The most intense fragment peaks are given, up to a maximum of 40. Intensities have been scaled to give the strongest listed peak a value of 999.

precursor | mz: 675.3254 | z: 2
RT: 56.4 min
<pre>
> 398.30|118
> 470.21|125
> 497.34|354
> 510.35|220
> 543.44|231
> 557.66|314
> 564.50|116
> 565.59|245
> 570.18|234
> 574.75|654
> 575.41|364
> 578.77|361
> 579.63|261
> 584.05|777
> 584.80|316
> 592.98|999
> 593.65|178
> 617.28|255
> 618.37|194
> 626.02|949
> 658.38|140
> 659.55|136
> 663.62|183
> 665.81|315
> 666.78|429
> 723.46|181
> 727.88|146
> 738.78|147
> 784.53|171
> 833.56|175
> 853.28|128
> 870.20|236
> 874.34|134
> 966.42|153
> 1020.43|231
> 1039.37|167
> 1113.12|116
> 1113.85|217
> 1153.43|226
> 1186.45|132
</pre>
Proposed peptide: VPDGKPENEFAF (99%)
Modifications: none | Monoisotopic mass: 1348.6299 Da | Precursor error: +4.7 ppm | Explained intensity: 34% | Backbone bonds with an ion: 7 of 11 | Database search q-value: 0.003 | From protein: Inorganic pyrophosphatase (PPA1, Q15181) | Protein's organism: Homo sapiens | Measured neutral mass: 1348.636 Da | Specificity: one end was not made by the enzyme | Residues whose order the peaks leave open: D3-K5, P6-E7, N8-E9
Peak assignments: 497.34 [b5+]; 557.66 [b10++]; 592.98 [b11++]; 626.02 [y11++]; 666.78 [p-H2O++]; 723.46 [b7+]; 853.28 [y7+]; 966.42 [b9+]; 1153.43 [y10+]

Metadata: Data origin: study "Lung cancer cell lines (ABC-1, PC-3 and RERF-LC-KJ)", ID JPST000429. The material is from Homo sapiens. The sample: strain: ABC-1; material: cells; health: lung adenocarcinoma. Digestion was done with trypsin. Acquired on LTQ Orbitrap with CID. Low-resolution MS/MS; allow 0.5 m/z on fragment masses.